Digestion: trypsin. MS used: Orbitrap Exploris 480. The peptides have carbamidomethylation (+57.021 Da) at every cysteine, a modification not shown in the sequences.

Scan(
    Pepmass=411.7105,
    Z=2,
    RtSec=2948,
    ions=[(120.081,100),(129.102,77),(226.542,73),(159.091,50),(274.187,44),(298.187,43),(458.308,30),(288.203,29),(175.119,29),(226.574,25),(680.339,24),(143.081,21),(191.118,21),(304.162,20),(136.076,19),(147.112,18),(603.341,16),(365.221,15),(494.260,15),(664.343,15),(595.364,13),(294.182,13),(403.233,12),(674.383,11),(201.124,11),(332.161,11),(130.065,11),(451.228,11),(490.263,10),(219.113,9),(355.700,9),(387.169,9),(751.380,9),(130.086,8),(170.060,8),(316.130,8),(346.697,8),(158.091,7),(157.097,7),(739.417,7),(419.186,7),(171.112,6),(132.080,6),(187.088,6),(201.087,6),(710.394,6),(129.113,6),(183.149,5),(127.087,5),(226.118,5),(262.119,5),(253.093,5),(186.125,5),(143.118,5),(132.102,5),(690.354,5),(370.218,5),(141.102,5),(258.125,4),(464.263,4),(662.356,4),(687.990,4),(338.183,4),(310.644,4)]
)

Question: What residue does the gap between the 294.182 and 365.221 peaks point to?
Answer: The gap equals 71.039 and corresponds to alanine (A), which has a residue mass of 71.037.

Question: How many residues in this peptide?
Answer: Length: 7 residues.

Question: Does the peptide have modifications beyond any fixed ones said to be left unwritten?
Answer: No, none.

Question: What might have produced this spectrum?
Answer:
  AAWEAFK (99%)

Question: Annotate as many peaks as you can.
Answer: imm(F) 120.081, y1-H2O 129.102, y1-NH3 130.086, b2 143.081, y1 147.112, imm(W) 159.091, y2 294.182, y5-NH3++ 332.161, y3 365.221, AWE internal 387.169, y4 494.260, y5 680.339, y6 751.380